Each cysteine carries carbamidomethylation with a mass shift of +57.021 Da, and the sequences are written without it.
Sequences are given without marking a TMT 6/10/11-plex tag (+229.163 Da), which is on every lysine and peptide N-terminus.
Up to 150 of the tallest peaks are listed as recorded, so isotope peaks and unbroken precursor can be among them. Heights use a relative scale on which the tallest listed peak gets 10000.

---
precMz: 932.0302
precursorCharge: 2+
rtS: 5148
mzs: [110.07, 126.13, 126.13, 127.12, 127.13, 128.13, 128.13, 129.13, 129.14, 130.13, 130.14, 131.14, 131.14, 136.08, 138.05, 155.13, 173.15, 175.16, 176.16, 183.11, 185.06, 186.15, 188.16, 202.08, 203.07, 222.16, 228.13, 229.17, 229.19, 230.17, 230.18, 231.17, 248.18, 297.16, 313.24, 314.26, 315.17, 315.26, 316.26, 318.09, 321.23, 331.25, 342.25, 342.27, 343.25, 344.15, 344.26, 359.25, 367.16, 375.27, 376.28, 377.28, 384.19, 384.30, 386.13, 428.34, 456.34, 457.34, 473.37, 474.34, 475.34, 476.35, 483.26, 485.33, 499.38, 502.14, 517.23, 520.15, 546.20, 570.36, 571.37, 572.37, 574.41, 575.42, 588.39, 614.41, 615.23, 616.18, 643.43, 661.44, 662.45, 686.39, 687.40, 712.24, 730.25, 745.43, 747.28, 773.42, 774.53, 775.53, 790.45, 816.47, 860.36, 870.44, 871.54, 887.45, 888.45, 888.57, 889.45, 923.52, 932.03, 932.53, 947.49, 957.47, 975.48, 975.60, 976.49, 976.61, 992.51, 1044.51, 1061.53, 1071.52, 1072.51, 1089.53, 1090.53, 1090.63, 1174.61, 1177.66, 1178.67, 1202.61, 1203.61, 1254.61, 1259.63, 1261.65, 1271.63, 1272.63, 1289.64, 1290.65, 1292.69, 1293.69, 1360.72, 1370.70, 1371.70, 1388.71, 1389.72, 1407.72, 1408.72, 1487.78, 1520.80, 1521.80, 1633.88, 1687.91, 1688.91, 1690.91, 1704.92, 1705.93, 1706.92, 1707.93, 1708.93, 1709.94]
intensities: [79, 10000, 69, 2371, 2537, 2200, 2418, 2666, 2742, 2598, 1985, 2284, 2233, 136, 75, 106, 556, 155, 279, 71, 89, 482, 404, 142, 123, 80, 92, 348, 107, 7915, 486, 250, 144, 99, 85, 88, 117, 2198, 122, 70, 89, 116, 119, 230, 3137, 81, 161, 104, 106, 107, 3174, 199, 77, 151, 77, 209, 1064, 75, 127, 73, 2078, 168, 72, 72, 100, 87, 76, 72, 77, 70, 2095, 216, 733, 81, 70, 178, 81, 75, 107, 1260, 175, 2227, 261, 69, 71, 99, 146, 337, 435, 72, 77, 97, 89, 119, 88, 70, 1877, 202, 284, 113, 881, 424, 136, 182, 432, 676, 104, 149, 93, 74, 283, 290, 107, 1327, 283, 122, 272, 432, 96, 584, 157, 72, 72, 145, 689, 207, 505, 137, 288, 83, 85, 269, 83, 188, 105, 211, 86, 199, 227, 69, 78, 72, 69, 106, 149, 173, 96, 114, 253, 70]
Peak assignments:
m/z 376.28: y1 +K
m/z 475.34: y2 +V
m/z 574.41: y3 +V
m/z 661.44: y4 +S
m/z 774.53: y5 +L
m/z 888.57: y6 +N
m/z 975.60: y7 +S
m/z 1090.63: y8 +D
m/z 1177.66: y9 +S
m/z 1292.69: y10 +D
m/z 1407.72: y11 +D
m/z 1520.80: y12 +I
m/z 343.25: b1 +I
m/z 456.34: b2 +I
m/z 571.37: b3 +D
m/z 686.39: b4 +D
m/z 773.42: b5 +S
m/z 888.45: b6 +D
m/z 975.48: b7 +S
m/z 1089.53: b8 +N
m/z 1202.61: b9 +L
m/z 1289.64: b10 +S
m/z 1388.71: b11 +V
m/z 1487.78: b12 +V
m/z 359.25: y1-NH3
m/z 643.43: y4-H2O
m/z 871.54: y6-NH3
m/z 870.44: b6-H2O
m/z 957.47: b7-H2O
m/z 1071.52: b8-H2O
m/z 1271.63: b10-H2O
m/z 1370.70: b11-H2O
m/z 315.26: a1
m/z 428.34: a2
m/z 745.43: a5
m/z 947.49: a7
m/z 1061.53: a8
m/z 1174.61: a9
m/z 1261.65: a10
m/z 1360.72: a11
m/z 923.52: precursor-NH3²⁺
m/z 932.03: precursor²⁺
m/z 185.06: int DS-H2O
m/z 202.08: int SN
m/z 203.07: int DS
m/z 228.13: int NL
m/z 297.16: int SNL-H2O
m/z 315.17: int SNL
m/z 318.09: int DDS
m/z 344.15: int IDD
m/z 230.17: whole tag
m/z 126.13: tag reporter
m/z 126.13: tag reporter
m/z 127.12: tag reporter
m/z 127.13: tag reporter
m/z 128.13: tag reporter
m/z 128.13: tag reporter
m/z 129.13: tag reporter
m/z 129.14: tag reporter
m/z 130.13: tag reporter
m/z 130.14: tag reporter
m/z 131.14: tag reporter
m/z 131.14: tag reporter
m/z 231.17: whole tag+i
m/z 316.26: a1+i
m/z 344.26: b1+i
m/z 377.28: y1+i
m/z 457.34: b2+i
m/z 476.35: y2+i
m/z 572.37: b3+i
m/z 575.42: y3+i
m/z 662.45: y4+i
m/z 687.40: b4+i
m/z 775.53: y5+i
m/z 889.45: b6+i
m/z 932.53: precursor²⁺+i
m/z 976.49: b7+i
m/z 976.61: y7+i
m/z 1090.53: b8+i
m/z 1178.67: y9+i
m/z 1203.61: b9+i
m/z 1272.63: b10-H2O+i
m/z 1290.65: b10+i
m/z 1293.69: y10+i
m/z 1371.70: b11-H2O+i
m/z 1389.72: b11+i
m/z 1408.72: y11+i
m/z 1521.80: y12+i
First choice: IIDDSDSNLSVVK
Posterior probability: 50%
Not ruled out: ILDDSDSNLSVVK, 50%
These differ only by I and L, which have the same mass.

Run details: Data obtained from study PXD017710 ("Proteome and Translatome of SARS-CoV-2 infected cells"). Species sampled: Homo sapiens. Conditions of this sample: run type: fraction series; material: cells; fraction: 3. Protease for the digest: trypsin. Which instrument and fragmentation? Q Exactive HF and HCD.